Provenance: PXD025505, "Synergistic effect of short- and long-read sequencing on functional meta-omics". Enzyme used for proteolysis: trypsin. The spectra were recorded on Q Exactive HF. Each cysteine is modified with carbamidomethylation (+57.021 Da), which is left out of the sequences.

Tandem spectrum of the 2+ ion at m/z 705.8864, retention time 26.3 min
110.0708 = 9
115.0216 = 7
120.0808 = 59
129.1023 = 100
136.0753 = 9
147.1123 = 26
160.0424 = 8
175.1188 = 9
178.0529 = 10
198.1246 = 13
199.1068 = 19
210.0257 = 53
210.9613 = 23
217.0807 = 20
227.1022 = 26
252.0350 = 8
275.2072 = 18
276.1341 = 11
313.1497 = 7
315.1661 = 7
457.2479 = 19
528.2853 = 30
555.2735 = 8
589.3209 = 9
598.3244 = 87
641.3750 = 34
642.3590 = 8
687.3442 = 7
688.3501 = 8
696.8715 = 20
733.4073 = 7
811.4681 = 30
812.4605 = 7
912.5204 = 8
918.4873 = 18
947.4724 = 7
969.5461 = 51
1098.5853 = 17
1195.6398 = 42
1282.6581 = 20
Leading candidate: KSPEGTGIIAGGPAR (very high, 99%)
Calculated monoisotopic mass: 1409.7627 Da
Explained intensity: 50%
Bond coverage: 10 of 14
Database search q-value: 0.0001
Neutral mass: 1409.758 Da
Fragment assignments: 175.1188 -> y1 | 457.2479 -> y5 | 528.2853 -> y6 | 641.3750 -> y7 | 811.4681 -> y9 | 912.5204 -> y10 | 969.5461 -> y11 | 1098.5853 -> y12 | 1195.6398 -> y13 | 598.3244 -> y13++ | 1282.6581 -> y14 | 589.3209 -> y13-H2O++ | 198.1246 -> b2-H2O | 199.1068 -> b2-NH3 | 696.8715 -> parent-H2O++ | 227.1022 -> PE internal | 555.2735 -> PEGTGI internal